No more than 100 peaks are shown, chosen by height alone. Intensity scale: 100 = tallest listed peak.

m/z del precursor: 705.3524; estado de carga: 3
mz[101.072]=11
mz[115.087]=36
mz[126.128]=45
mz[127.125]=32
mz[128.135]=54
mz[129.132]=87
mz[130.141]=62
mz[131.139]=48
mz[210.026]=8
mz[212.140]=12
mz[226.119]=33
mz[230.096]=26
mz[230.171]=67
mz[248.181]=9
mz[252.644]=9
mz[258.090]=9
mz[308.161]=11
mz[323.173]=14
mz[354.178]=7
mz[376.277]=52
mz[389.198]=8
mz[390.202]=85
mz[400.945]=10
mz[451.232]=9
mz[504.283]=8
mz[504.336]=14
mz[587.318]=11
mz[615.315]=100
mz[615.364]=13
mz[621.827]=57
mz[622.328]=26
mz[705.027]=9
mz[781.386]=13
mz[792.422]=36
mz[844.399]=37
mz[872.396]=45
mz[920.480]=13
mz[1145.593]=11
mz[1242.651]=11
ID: (tmt)-C(cam)PQPC(cam)PPQQC(cam)QQK(tmt) (prob. 0.99)
Modifications: a TMT 6/10/11-plex tag on the N-terminus, carbamidomethylation on C1, carbamidomethylation on C5, carbamidomethylation on C10 and a TMT 6/10/11-plex tag on K13; Theoretical neutral mass: 2113.0273 Da; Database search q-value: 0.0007; Precursor neutral mass: 2113.035 Da
Fragment matches: b3 615.315, reporter ion 129.132, b1 390.202, intact tag 230.171, reporter ion 130.141, y8(2+) 621.827, reporter ion 128.135, y1 376.277, reporter ion 131.139, reporter ion 126.128, b5 872.396, a5 844.399, y4 792.422, internal PQ 226.119, reporter ion 127.125, internal PC(cam)-CO 230.096, y8(2+) M+1 622.328, internal PQP 323.173, y2 504.336, y5 920.480, y3-NH3 615.364, y8 1242.651, a3 587.318, imm. Q 101.072, y7 1145.593, internal PC(cam) 258.090, internal PPQQ 451.232, internal PQQ 354.178

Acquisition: The proteins had been digested by trypsin. The instrument was Q Exactive HF.